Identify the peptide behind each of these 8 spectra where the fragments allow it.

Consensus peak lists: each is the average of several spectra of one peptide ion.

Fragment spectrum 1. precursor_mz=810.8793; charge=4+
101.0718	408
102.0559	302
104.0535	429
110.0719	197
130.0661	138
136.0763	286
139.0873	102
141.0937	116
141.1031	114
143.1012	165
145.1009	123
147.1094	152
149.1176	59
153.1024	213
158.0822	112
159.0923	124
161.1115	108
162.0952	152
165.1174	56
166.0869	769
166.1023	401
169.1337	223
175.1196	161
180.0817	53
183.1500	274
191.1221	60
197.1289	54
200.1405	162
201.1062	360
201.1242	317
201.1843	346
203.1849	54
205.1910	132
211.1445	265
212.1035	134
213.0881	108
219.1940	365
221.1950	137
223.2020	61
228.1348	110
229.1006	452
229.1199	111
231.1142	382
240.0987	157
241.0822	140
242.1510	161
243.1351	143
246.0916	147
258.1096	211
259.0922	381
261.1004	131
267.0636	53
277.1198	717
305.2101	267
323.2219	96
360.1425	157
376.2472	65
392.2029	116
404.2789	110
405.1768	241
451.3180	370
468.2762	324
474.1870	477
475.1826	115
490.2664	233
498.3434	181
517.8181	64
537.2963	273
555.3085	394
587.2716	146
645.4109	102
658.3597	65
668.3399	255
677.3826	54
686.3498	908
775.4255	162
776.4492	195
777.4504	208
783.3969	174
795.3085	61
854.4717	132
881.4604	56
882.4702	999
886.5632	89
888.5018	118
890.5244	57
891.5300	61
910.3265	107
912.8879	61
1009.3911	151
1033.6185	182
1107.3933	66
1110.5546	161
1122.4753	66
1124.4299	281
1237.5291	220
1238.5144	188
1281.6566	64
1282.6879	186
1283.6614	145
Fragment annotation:
166.0869	y1 +F
468.2762	b1 +[iTRAQ8plex]-Y
555.3085	b2 +S
686.3498	b3 +M
783.3969	b4 +P
882.4702	b5 +V
1110.5546	b7 +PM
277.1198	y2-18
405.1768	y3-18
537.2963	b2-18
668.3399	b3-18
658.3597	a3
854.4717	a5
360.1425	internal PMM
474.1870	internal PMMN
587.2716	internal PMMNI
101.0718	imm(Q)
102.0559	imm(E)
104.0535	imm(M)
110.0719	imm(H)
136.0763	imm(Y)
305.2101	tag ion
475.1826	internal PMMN iso1
Candidates: {"[iTRAQ8plex]-YSMPVPMMNIIN[Deamidated]GGEHADNNVDIQEF": "55%", "[iTRAQ8plex]-YSMPVPMMNIINGGEHADN[Deamidated]NVDIQEF": "10%", "[iTRAQ8plex]-YSMPVPMMNIINGGEHADNN[Deamidated]VDIQEF": "10%", "[iTRAQ8plex]-YSMPVPMMN[Deamidated]IINGGEHADNNVDIQEF": "10%"}
The peaks do not settle the modification site.

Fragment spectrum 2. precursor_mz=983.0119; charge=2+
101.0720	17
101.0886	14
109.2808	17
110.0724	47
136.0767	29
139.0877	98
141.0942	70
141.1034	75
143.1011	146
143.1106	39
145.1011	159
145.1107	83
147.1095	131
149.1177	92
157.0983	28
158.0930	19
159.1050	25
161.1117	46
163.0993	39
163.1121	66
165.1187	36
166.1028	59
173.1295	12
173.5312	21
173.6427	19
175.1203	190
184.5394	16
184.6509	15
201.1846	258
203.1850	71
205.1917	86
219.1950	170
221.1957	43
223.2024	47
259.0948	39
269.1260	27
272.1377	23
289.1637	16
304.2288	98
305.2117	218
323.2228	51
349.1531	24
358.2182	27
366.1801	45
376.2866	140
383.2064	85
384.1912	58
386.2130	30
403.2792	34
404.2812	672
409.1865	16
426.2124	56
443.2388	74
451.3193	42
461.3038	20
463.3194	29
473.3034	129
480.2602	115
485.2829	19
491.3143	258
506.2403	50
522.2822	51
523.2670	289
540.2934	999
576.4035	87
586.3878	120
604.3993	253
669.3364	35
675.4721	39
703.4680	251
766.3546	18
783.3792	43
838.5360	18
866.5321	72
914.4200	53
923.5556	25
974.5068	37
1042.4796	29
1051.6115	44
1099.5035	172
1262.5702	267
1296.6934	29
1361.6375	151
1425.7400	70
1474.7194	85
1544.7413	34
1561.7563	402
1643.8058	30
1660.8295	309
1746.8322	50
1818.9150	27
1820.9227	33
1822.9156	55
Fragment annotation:
175.1203	y1 +R
289.1637	y2 +N
443.2388	y4 +PG
540.2934	y5 +P
669.3364	y6 +E
783.3792	y7 +N
914.4200	y8 +M
1042.4796	y9 +Q
1099.5035	y10 +G
1262.5702	y11 +Y
1361.6375	y12 +V
1474.7194	y13 +L
1561.7563	y14 +S
404.2812	b1 +[iTRAQ8plex]-V
491.3143	b2 +S
604.3993	b3 +L
703.4680	b4 +V
866.5321	b5 +Y
923.5556	b6 +G
1051.6115	b7 +Q
1296.6934	b9 +MN
1425.7400	b10 +E
158.0930	y1-17
272.1377	y2-17
426.2124	y4-17
523.2670	y5-17
766.3546	y7-17
1544.7413	y14-17
473.3034	b2-18
586.3878	b3-18
376.2866	a1
463.3194	a2
576.4035	a3
675.4721	a4
838.5360	a5
974.5068	precursor-17^2
269.1260	internal PGN
349.1531	internal YGQ
366.1801	internal PPGN
101.0720	imm(Q)
136.0767	imm(Y)
305.2117	tag ion
Candidates: {"[iTRAQ8plex]-VSLVYGQMNEPPGNR": "99%"}
Calculated monoisotopic mass: 1964.0092 Da
Intensity explained: 63%
Order not shown by the fragments: P12-G13

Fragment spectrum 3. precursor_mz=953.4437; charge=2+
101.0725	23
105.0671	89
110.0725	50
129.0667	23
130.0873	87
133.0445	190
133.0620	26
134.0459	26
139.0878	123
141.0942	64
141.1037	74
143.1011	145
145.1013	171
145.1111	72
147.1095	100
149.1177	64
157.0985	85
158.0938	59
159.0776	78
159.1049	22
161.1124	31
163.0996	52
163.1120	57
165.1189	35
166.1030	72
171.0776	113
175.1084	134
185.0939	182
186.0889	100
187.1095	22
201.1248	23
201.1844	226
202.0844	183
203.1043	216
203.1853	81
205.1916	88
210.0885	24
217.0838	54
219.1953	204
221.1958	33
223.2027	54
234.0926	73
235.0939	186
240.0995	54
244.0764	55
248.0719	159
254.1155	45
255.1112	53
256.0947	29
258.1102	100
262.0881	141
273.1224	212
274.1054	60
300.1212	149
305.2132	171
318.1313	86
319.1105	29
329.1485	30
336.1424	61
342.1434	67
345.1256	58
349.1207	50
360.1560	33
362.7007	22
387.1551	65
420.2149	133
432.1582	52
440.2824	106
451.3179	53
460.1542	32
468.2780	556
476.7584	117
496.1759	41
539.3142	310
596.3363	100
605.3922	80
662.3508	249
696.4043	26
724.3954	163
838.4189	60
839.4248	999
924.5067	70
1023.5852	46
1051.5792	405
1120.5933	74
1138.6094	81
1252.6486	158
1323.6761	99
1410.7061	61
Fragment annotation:
134.0459	y1 +N[Deamidated]
235.0939	y2 +T
336.1424	y3 +T
496.1759	y4 +C[Carbamidomethyl]
468.2780	b1 +[iTRAQ8plex]-Y
539.3142	b2 +A
596.3363	b3 +G
724.3954	b4 +Q
839.4248	b5 +D
1051.5792	b7 +IV
1138.6094	b8 +S
1252.6486	b9 +N
1323.6761	b10 +A
1410.7061	b11 +S
217.0838	y2-18
318.1313	y3-18
319.1105	y3-17
1120.5933	b8-18
440.2824	a1
696.4043	a4
1023.5852	a7
255.1112	internal SNA-18
273.1224	internal SNA
349.1207	internal SC[Carbamidomethyl]T
360.1560	internal SNAS
101.0725	imm(Q)
133.0445	imm(C(cam))
305.2132	tag ion
Candidates: {"[iTRAQ8plex]-YAGQDIVSNASC[Carbamidomethyl]TTN[Deamidated]": "99%"}
Calculated monoisotopic mass: 1904.8729 Da
Intensity explained: 46%
Order not shown by the fragments: I6-V7

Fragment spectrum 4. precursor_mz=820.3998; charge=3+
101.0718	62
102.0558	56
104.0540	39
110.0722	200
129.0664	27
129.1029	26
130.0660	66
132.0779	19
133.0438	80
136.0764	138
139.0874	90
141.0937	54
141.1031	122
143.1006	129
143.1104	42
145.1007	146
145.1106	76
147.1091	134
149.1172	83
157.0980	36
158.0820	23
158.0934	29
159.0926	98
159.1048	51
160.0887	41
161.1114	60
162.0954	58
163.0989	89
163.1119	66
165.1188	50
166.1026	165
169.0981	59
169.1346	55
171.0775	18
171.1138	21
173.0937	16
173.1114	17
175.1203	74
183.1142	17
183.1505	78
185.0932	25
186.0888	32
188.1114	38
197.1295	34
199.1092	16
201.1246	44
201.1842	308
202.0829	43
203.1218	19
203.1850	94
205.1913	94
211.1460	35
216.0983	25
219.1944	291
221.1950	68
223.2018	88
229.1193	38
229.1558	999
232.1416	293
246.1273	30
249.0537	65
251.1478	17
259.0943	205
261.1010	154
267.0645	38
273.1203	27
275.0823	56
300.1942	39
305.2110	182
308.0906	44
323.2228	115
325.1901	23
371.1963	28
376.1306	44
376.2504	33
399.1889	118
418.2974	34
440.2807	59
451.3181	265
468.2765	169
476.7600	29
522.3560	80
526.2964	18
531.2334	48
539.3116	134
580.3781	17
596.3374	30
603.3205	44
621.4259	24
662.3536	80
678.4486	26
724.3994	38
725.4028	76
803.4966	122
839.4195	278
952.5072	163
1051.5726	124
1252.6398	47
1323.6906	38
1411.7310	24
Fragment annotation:
229.1558	y2 +PL
300.1942	y3 +A
468.2765	b1 +[iTRAQ8plex]-Y
539.3116	b2 +A
596.3374	b3 +G
724.3994	b4 +Q
839.4195	b5 +D
952.5072	b6 +I
1051.5726	b7 +V
1252.6398	b9 +SN
1323.6906	b10 +A
211.1460	y2-18
440.2807	a1
273.1203	internal SNA
376.1306	internal TNC[Carbamidomethyl]
101.0718	imm(Q)
133.0438	imm(C(cam))
136.0764	imm(Y)
305.2110	tag ion
Candidates: {"[iTRAQ8plex]-YAGQDIVSNASC[Carbamidomethyl]TTNC[Carbamidomethyl]LAPL": "99%"}
Calculated monoisotopic mass: 2458.1775 Da
Intensity explained: 32%
Order not shown by the fragments: S8-N9, S11-L17, P19-L20

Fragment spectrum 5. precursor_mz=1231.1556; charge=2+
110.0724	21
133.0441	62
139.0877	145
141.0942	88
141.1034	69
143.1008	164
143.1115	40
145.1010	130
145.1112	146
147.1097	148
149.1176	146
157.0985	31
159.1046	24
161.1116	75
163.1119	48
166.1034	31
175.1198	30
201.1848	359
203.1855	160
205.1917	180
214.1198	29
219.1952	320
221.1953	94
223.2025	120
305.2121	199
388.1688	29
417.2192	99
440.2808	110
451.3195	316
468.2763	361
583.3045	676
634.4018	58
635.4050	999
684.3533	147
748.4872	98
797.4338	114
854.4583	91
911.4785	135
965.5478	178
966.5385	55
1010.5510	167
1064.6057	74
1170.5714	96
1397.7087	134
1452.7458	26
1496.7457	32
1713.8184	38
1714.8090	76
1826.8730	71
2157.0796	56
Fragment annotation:
451.3195	y1 +K[iTRAQ8plex]
635.4050	y3 +PS
748.4872	y4 +I
965.5478	y6 +GC[Carbamidomethyl]
1064.6057	y7 +V
468.2763	b1 +[iTRAQ8plex]-Y
583.3045	b2 +N[Deamidated]
684.3533	b3 +T
797.4338	b4 +L
854.4583	b5 +G
911.4785	b6 +G
1010.5510	b7 +V
1170.5714	b8 +C[Carbamidomethyl]
1397.7087	b10 +LN
1713.8184	b13 +VGC[Carbamidomethyl]
440.2808	a1
157.0985	internal GV
214.1198	internal NV
388.1688	internal C[Carbamidomethyl]LN
133.0441	imm(C(cam))
305.2121	tag ion
966.5385	y6 iso1
1714.8090	b13 iso1
Candidates: {"[iTRAQ8plex]-YN[Deamidated]TLGGVC[Carbamidomethyl]LNVGC[Carbamidomethyl]IPSK[iTRAQ8plex]": "99%"}
Calculated monoisotopic mass: 2460.2966 Da
Intensity explained: 59%
Order not shown by the fragments: L9-N10, G12-C13, P15-S16

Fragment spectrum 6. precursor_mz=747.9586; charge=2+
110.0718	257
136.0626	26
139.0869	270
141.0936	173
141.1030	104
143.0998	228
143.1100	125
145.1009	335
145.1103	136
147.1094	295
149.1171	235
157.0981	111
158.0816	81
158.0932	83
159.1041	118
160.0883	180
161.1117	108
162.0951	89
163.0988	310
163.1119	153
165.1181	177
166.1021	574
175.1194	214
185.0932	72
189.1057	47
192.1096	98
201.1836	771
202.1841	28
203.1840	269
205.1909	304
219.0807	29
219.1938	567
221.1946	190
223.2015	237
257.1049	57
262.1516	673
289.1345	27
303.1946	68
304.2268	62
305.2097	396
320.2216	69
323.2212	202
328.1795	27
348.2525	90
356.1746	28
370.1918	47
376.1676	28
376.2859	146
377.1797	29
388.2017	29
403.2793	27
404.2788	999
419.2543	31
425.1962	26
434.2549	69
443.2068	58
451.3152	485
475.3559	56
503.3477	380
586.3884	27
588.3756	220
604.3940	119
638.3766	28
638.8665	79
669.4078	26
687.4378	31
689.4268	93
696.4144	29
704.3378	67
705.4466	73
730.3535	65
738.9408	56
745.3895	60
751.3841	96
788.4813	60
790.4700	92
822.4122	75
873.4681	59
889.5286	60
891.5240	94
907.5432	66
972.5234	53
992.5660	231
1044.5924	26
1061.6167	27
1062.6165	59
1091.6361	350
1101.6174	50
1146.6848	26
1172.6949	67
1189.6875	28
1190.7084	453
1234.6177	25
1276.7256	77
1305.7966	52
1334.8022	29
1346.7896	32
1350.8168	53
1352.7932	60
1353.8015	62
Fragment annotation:
451.3152	y1 +K[iTRAQ8plex]
588.3756	y2 +H
689.4268	y3 +T
790.4700	y4 +T
891.5240	y5 +T
992.5660	y6 +T
1091.6361	y7 +V
404.2788	b1 +[iTRAQ8plex]-V
503.3477	b2 +V
604.3940	b3 +T
705.4466	b4 +T
907.5432	b6 +TT
1044.5924	b7 +H
586.3884	b3-18
687.4378	b4-18
788.4813	b5-18
889.5286	b6-18
376.2859	a1
475.3559	a2
738.9408	precursor-18^2
110.0718	imm(H)
305.2097	tag ion
Candidates: {"[iTRAQ8plex]-VVTTTTHK[iTRAQ8plex]": "99%"}
Calculated monoisotopic mass: 1493.9027 Da
Intensity explained: 30%
Order not shown by the fragments: none

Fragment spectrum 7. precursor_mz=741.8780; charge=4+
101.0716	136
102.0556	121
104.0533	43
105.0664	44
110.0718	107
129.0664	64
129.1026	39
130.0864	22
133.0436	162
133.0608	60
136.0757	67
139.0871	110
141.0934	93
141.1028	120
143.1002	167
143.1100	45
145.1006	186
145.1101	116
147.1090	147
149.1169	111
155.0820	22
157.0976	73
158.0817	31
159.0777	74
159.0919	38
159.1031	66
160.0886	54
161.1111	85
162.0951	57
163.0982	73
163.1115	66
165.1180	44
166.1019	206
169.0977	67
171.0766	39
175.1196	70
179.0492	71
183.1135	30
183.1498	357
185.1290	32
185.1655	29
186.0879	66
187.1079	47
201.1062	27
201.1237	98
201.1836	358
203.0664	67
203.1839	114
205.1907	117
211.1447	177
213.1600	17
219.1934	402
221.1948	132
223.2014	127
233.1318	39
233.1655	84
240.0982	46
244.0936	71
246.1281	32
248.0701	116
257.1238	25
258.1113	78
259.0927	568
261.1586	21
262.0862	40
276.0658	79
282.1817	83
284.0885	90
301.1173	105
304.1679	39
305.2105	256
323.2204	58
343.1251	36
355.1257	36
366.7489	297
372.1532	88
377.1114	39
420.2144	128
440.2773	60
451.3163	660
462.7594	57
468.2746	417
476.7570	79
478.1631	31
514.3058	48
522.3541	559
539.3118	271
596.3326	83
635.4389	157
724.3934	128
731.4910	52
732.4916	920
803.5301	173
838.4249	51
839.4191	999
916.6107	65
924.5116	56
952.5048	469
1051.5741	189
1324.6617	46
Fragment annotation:
451.3163	y1 +K[iTRAQ8plex]
522.3541	y2 +A
635.4389	y3 +L
732.4916	y4 +P
366.7489	y4^2
803.5301	y5 +A
916.6107	y6 +L
468.2746	b1 +[iTRAQ8plex]-Y
539.3118	b2 +A
596.3326	b3 +G
724.3934	b4 +Q
839.4191	b5 +D
952.5048	b6 +I
1051.5741	b7 +V
1324.6617	b10 +SN[Deamidated]A
440.2773	a1
924.5116	a6
129.0664	internal AG
141.1028	internal AP-28
159.0777	internal AS
169.0977	internal AP
183.1498	internal PL-28
185.1290	internal LA
185.1655	internal IV-28
186.0879	internal GQ
187.1079	internal VS
203.0664	internal SN[Deamidated]
211.1447	internal PL
213.1600	internal IV
244.0936	internal QD
248.0701	internal SC[Carbamidomethyl]
257.1238	internal AGQ
262.0862	internal C[Carbamidomethyl]T
276.0658	internal N[Deamidated]C[Carbamidomethyl]
282.1817	internal LAP
301.1173	internal GQD
372.1532	internal AGQD
377.1114	internal TN[Deamidated]C[Carbamidomethyl]
478.1631	internal C[Carbamidomethyl]TTN[Deamidated]
101.0716	imm(Q)
133.0436	imm(C(cam))
136.0757	imm(Y)
305.2105	tag ion
Candidates: {"[iTRAQ8plex]-YAGQDIVSN[Deamidated]ASC[Carbamidomethyl]TTN[Deamidated]C[Carbamidomethyl]LAPLAK[iTRAQ8plex]": "99%"}
Calculated monoisotopic mass: 2963.4830 Da
Intensity explained: 60%
Order not shown by the fragments: S8-A10, S11-C16

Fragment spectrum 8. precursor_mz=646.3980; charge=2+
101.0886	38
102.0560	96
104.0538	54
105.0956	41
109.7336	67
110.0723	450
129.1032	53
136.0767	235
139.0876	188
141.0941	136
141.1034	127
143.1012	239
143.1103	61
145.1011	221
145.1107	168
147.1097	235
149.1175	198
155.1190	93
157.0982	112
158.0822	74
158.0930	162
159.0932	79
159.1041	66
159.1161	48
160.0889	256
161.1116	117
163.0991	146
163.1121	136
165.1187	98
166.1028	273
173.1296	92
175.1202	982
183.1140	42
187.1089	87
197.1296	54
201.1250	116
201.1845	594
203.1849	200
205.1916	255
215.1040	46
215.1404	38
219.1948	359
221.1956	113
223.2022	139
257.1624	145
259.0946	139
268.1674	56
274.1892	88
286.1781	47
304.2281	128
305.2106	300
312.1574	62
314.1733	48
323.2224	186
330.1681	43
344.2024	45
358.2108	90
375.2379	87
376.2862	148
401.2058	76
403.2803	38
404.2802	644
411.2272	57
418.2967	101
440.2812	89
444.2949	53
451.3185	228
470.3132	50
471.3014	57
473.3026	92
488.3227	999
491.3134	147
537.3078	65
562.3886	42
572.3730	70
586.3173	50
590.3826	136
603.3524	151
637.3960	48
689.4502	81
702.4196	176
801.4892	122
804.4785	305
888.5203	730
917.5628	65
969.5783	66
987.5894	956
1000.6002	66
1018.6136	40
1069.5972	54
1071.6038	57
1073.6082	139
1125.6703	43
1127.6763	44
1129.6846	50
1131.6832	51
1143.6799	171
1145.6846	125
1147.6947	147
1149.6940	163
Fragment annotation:
175.1202	y1 +R
274.1892	y2 +V
375.2379	y3 +T
488.3227	y4 +L
603.3524	y5 +D
702.4196	y6 +V
801.4892	y7 +V
888.5203	y8 +S
404.2802	b1 +[iTRAQ8plex]-V
491.3134	b2 +S
590.3826	b3 +V
689.4502	b4 +V
804.4785	b5 +D
917.5628	b6 +L
1018.6136	b7 +T
158.0930	y1-17
257.1624	y2-17
358.2108	y3-17
470.3132	y4-18
471.3014	y4-17
586.3173	y5-17
473.3026	b2-18
572.3730	b3-18
1000.6002	b7-18
376.2862	a1
562.3886	a3
637.3960	precursor-18^2
268.1674	internal SVV-18
286.1781	internal SVV
312.1574	internal DLT-18
314.1733	internal VVD
330.1681	internal DLT
401.2058	internal SVVD
305.2106	tag ion
Candidates: {"[iTRAQ8plex]-VSVVDLTVR": "99%"}
Calculated monoisotopic mass: 1290.7814 Da
Intensity explained: 40%
Order not shown by the fragments: none

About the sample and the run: Source species: Escherichia coli. The fragmentation method was HCD.